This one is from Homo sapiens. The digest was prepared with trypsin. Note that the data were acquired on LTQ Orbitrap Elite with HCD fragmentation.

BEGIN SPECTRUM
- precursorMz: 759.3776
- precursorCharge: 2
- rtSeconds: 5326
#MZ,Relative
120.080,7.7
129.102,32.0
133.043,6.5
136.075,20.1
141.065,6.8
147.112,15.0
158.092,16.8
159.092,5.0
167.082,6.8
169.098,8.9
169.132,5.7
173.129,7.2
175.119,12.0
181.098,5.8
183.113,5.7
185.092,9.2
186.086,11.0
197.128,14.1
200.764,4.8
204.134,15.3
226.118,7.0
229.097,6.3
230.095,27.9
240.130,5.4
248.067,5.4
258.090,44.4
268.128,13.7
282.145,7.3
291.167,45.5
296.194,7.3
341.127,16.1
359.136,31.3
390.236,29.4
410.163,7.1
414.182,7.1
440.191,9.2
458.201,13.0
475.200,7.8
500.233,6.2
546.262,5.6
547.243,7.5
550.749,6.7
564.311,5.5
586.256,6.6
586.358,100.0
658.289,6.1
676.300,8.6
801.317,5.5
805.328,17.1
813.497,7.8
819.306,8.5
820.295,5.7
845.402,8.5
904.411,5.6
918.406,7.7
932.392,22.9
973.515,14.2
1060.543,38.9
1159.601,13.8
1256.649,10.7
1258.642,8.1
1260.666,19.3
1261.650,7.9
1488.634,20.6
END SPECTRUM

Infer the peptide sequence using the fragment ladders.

Neutral precursor mass: 1516.741 Da, from m/z 759.3776 at charge 2+.

y series | from C-terminus | start H2O + H+ (19.018):
y1 147.112: +128.094 = K
y2 204.134: +57.022 = G
y3 291.167: +87.033 = S
y4 390.236: +99.069 = V
y6 586.358: +196.122 = a gap that fits P + V (order open)
y8 813.497: +227.139 = a gap that fits A + R, or L/I + N, or Q + V (order open)
y9 973.515: +160.018 = C(+57.02)
y10 1060.543: +87.028 = S
y11 1159.601: +99.058 = V
y12 1260.666: +101.065 = T
The gap from the last y ion to the whole peptide (MH+) is 257.08, which corresponds to a gap that fits C(+57.02) + P, or E + Q (order open)

The b series is read from the N-terminus and starts from a proton (1.007):
b2 258.090: +257.083 = a gap that fits C(+57.02) + P, or E + Q (order open)
b3 359.136: +101.046 = T
b4 458.201: +99.065 = V
b 819.306: +361.105 = an open gap
b 932.392: +113.086 = L/I

Between the cleavages of b 819.306 and y 813.497, by the precursor mass: 114.05 = N

Combined: <257.083>TVSC[Carbamidomethyl]NL<196.122>VSGK. These steps give only the mass of each gap. L is written for L/I.

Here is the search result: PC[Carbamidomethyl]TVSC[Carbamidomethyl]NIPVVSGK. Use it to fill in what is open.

- PC[Carbamidomethyl]: calculated 257.083, observed 257.083
- PV: calculated 196.121, observed 196.122
Peptide mass: 1516.738 Da (calculated).

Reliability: secure
Fragment annotation: 129.102 [y1-18] | 133.043 [imm C(cam)] | 147.112 [y1] | 169.132 [internal-PV-28] | 197.128 [internal-PV] | 204.134 [y2] | 230.095 [a2] | 258.090 [b2] | 291.167 [y3] | 296.194 [internal-PVV] | 341.127 [b3-18] | 359.136 [b3] | 390.236 [y4] | 440.191 [b4-18] | 458.201 [b4] | 475.200 [internal-SC[Carbamidomethyl]NI] | 586.358 [y6] | 801.317 [b7-18] | 813.497 [y8] | 819.306 [b7] | 932.392 [b8] | 973.515 [y9] | 1060.543 [y10] | 1159.601 [y11] | 1260.666 [y12]